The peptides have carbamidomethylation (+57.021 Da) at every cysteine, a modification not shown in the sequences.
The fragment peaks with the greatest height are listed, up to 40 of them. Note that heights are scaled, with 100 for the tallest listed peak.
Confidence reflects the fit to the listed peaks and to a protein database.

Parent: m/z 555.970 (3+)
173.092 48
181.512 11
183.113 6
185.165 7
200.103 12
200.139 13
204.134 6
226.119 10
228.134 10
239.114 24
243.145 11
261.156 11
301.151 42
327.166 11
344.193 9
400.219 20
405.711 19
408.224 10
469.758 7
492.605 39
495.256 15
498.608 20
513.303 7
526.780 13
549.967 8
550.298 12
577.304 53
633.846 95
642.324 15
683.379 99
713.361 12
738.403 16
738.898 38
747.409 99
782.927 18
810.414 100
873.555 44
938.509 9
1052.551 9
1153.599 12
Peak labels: y2 +GK at 204.134 | y3 +G at 261.156 | y4 +F at 408.224 | y5 +S at 495.256 | y6 +F at 642.324 | y7 +A at 713.361 | y8 +P at 810.414 | y8++ at 405.711 | y9 +K at 938.509 | y9++ at 469.758 | y10 +N at 1052.551 | y10++ at 526.780 | y11 +T at 1153.599 | y11++ at 577.304 | y12++ +L at 633.846 | y13++ +V at 683.379 | y14++ +Q at 747.409 | y14+++ at 498.608 | y15++ +A at 782.927 | b2 +TA at 173.092 | b3 +Q at 301.151 | b4 +V at 400.219 | b5 +L at 513.303 | y3-H2O at 243.145 | y14-H2O++ at 738.403 | y14-NH3++ at 738.898 | precursor-H2O+++ at 549.967 | precursor-NH3+++ at 550.298 | int AQ at 200.103 | int QV-CO at 200.139 | int QV at 228.134 | int TNK at 344.193
Proposed peptide: TAQVLTNKPAFSFGGK (confidence 99%)
Mods: none
Calculated monoisotopic mass: 1664.8886 Da
Intensity explained: 85%
Cleavages seen: 14 of 15
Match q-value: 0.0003
Protein: Uncharacterized protein (CHLRE_12g508100v5, A8IK96)
Taxon: Chlamydomonas reinhardtii
Precursor neutral mass: 1664.888 Da

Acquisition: The sample is from Chlamydomonas reinhardtii. Sample details: strain: CC-4422 (dhc1b-3, mt+); genotype: dhc1b-3 temperature-sensitive dynein-2 heavy chain mutant; material: cilia; treatment: 34 °C for 10 hours, in situ DSSO cross-linking; medium: Tris-acetate-phosphate (TAP); extract: DSSO cross-linked peptides, size exclusion chromatography fraction; fraction: SEC B12. Cleavage enzyme: trypsin. Measured on Orbitrap Eclipse.